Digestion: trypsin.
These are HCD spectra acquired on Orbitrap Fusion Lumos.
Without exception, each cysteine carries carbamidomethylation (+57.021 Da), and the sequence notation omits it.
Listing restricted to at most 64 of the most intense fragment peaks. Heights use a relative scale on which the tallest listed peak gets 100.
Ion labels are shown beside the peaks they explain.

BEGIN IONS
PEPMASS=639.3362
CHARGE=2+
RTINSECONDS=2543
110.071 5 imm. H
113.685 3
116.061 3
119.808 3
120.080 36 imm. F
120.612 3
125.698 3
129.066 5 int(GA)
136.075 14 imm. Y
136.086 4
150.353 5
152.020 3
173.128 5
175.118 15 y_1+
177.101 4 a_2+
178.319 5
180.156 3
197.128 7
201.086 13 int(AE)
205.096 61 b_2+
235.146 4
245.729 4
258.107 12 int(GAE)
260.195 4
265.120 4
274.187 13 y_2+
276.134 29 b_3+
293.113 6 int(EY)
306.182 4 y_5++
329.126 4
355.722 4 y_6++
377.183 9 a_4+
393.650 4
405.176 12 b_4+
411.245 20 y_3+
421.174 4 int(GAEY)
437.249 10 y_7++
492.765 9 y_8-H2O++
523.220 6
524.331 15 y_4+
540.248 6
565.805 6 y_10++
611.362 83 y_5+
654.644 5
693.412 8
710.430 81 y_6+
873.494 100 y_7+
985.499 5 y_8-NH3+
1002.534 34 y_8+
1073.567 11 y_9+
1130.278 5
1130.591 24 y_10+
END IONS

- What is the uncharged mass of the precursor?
  1276.658 Da = 2 × (m/z − 1.00728).

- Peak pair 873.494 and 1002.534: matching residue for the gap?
  They sit 129.040 apart, and that matches glutamate (E) (residue mass 129.043).

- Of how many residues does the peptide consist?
  Its length is 11 residues.

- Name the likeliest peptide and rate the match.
  #1 FGAEYVSLHVR 99%

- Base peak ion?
  m/z 873.494 is y_7+: the last 7 residues (YVSLHVR), charge 1+.